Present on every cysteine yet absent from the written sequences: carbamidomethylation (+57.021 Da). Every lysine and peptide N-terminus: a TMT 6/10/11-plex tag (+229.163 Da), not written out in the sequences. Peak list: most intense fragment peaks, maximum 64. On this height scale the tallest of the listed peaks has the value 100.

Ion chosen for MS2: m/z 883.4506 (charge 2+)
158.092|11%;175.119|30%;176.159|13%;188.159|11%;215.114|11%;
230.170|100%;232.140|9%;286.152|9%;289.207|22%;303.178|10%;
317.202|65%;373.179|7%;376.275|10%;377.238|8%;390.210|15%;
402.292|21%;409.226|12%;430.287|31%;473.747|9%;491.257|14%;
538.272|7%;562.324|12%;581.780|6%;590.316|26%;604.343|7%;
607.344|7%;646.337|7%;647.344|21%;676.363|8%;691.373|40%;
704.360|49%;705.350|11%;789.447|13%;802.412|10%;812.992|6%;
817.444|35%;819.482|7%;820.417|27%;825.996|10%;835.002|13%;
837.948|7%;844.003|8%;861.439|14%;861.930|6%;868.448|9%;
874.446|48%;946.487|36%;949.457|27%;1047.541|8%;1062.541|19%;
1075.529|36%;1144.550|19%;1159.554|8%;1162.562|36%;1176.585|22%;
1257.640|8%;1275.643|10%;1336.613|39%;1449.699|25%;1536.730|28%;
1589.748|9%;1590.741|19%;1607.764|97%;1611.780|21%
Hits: {"SLCNLEESITSAGR": "confident"}
Mods: only the fixed ones
Precursor mass error: -0.7 ppm
Explained intensity: 71%
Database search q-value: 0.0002
Neutral mass: 1764.887 Da
Residues the ladder does not order: none
Ions assigned:
whole tag 230.17
b1 317.20
b4 704.36
precursor-H2O²⁺ 874.45
y7 691.37
y12 1336.61
b6 946.49
b8 1162.56
b7 1075.53
b5 817.44
b2 430.29
y1 175.12
y8 820.42
y9 949.46
b3 590.32
y13 1449.70
a1 289.21
y11 1176.59
a2 402.29
y10 1062.54
b8-H2O 1144.55
y4 390.21
y5 491.26
a5 789.45
a3 562.32
y2-NH3 215.11
y1-NH3 158.09
y8-H2O 802.41
b9 1275.64
y3 303.18
y2 232.14
y3-NH3 286.15
y11-NH3 1159.55
a7 1047.54
a4 676.36
b9-H2O 1257.64
y4-NH3 373.18
y6 604.34

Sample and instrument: Organisms in this study: Homo sapiens and Mus musculus. Sample details: method: TMT isobaric labelling, high pH reversed-phase fractionation, nanoLC-MS/MS DDA; fraction: fraction 10. The enzyme used for digestion was trypsin. The peptide ions were fragmented by HCD.